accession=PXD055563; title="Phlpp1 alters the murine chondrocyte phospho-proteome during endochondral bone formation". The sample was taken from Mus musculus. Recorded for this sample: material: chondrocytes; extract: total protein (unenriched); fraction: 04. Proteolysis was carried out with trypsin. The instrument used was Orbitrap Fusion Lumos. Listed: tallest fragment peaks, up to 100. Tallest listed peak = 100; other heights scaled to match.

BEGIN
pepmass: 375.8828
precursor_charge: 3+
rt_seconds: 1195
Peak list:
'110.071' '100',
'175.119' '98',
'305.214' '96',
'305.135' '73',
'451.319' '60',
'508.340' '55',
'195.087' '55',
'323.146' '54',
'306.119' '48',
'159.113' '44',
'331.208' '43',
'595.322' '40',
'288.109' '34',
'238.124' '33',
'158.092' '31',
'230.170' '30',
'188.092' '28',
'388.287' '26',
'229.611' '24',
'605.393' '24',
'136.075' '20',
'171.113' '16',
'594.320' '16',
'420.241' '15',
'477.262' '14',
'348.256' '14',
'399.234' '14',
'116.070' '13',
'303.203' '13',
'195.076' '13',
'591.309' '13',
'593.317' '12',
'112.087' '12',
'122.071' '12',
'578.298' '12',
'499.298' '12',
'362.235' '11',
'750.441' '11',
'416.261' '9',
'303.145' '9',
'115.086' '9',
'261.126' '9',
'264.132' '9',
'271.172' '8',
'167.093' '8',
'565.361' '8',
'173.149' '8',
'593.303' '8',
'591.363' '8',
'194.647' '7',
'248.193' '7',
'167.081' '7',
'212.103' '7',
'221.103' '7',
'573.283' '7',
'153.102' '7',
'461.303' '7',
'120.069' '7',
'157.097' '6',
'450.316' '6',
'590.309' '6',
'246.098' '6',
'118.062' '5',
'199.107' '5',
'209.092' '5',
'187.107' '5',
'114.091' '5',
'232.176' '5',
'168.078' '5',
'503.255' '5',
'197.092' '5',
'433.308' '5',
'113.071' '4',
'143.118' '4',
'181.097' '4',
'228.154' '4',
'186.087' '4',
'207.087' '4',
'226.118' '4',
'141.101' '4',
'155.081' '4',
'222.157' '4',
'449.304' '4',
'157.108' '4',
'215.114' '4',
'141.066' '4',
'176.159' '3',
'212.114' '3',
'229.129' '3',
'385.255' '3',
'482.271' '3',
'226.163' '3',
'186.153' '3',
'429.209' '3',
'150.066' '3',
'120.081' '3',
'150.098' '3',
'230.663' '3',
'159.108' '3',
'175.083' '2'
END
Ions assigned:
110.071 imm H
167.093 a2
195.087 b2
226.163 y1^2
261.126 b5^2
303.203 y3^2
305.135 b3-H2O
305.214 intact tag
306.119 b3-NH3
323.146 b3
433.308 y1-H2O
451.319 y1
508.340 y2
605.393 y3
Rank 1: HGQPTPGK[+304.2071] [0.90]
Modified residues: a TMTpro tag on K8; Formula: C43[13C]7H81N13[15N]2O14; Theoretical neutral mass: 1124.6263 Da; Mass error: +0.2 ppm; Matched intensity: 39%; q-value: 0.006; Protein: WASH complex subunit 2 (Washc2, Q6PGL7); Protein positions: 424-431; Taxon: Mus musculus; Stretches of unproven order: H1-G2, P4-T5